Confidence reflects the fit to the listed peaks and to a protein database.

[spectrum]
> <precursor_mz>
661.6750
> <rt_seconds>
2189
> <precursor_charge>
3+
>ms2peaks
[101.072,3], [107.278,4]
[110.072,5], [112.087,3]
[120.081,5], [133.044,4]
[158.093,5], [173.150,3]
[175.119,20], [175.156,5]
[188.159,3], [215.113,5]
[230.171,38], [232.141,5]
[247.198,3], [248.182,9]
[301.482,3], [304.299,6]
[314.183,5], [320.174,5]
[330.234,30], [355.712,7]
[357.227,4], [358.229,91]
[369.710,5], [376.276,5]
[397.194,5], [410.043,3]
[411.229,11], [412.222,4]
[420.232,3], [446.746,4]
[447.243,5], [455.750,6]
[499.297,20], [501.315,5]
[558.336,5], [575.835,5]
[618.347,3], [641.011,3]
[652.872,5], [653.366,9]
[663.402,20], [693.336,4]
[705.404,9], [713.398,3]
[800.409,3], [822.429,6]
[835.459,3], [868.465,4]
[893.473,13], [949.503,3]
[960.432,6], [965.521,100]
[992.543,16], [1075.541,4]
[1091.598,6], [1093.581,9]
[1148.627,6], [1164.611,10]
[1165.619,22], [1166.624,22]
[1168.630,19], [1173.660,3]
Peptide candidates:
1) (+229.16)-GHTGGVTALC(+57.02)WDPVQR	99%
Mods: a TMT 6/10/11-plex tag on the N-terminus and carbamidomethylation on C10; Elemental formula: C83[13C]4H136N25[15N]O25S; Calculated monoisotopic mass: 1981.9995 Da; Share of listed intensity explained: 22%; Cleavages seen: 8 of 15; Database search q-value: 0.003; From protein: WD repeat and FYVE domain containing 2 (Wdfy2, D4A0J0); Location: 197-212; Species: Rattus norvegicus; Order not fixed by the main ion series: G1-G5, W11-D12, P13-Q15
Labelled peaks:
101.072 → Q immonium
110.072 → H immonium
112.087 → R-NH3 immonium
133.044 → C(cam) immonium
158.093 → y1-NH3
175.119 → y1
230.171 → cleaved tag
320.174 → b5^2
369.710 → b6^2
411.229 → b7-H2O^2
420.232 → b7^2
446.746 → b8-H2O^2
455.750 → b8^2
499.297 → y4
800.409 → y6
960.432 → y7
Apparently also in the isolation window: (+229.16)-QPYFGAVVGR, 2+, precursor 661.88. Ions: y2 232.141, y5 501.315, y6 558.336, b3 618.347, y7 705.404, b5 822.429, y8 868.465, b6 893.473, y9 965.521, b7 992.543, b9 1148.627

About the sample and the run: The sample is from Rattus norvegicus. Sample details: material: adenohypophysis; multiplexed conditions: negative control and GnRH (gonadorelin) treated. Proteolysis was carried out with trypsin. Mass spectrometer Q Exactive HF, fragmentation HCD.